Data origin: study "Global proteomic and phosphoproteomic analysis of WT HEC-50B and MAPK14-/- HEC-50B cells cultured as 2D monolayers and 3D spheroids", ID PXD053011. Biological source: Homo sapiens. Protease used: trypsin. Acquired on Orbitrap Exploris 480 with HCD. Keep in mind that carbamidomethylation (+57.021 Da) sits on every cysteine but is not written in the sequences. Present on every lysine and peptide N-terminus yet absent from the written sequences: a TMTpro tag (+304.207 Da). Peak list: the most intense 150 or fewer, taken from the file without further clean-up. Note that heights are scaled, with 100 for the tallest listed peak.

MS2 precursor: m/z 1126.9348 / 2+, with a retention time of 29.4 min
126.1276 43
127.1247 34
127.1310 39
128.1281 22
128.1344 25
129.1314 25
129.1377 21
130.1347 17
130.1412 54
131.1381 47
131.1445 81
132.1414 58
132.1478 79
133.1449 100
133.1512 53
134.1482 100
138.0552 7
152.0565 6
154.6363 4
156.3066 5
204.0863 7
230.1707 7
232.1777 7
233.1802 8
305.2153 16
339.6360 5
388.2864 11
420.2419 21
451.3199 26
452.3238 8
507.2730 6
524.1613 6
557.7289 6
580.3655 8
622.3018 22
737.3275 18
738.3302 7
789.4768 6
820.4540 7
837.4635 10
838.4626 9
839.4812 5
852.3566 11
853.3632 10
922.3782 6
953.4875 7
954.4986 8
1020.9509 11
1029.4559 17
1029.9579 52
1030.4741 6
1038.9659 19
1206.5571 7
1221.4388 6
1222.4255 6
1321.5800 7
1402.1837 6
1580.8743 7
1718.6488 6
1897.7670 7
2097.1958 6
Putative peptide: DSDDDS[Phospho]S[Phospho]DDEQEK
Assignment confidence: 99%
Other candidates: nothing close
Modifications: phosphorylation on S6 and phosphorylation on S7
Formula: C70[13C]14H133N17[15N]4O46P2
Calculated mass: 2251.8540 Da
Error: +0.5 ppm
Backbone bonds with an ion: 8 of 12
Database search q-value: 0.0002
Protein match: Splicing factor 3B subunit 2 (SF3B2, Q13435)
Residues: 430-442
Organism: Homo sapiens
Peak identities: reporter = 126.1276, reporter = 127.1247, reporter = 127.1310, reporter = 128.1281, reporter = 128.1344, reporter = 129.1314, reporter = 129.1377, reporter = 130.1347, reporter = 130.1412, reporter = 131.1381, reporter = 131.1445, reporter = 132.1414, reporter = 132.1478, reporter = 133.1449, reporter = 133.1512, reporter = 134.1482, whole tag = 305.2153, b1 = 420.2419, y1 = 451.3199, y1 13C = 452.3238, b2 = 507.2730, y2 = 580.3655, b3 = 622.3018, b4 = 737.3275, b4 13C = 738.3302, y4 = 837.4635, y4 13C = 838.4626, b5 = 852.3566, b5 13C = 853.3632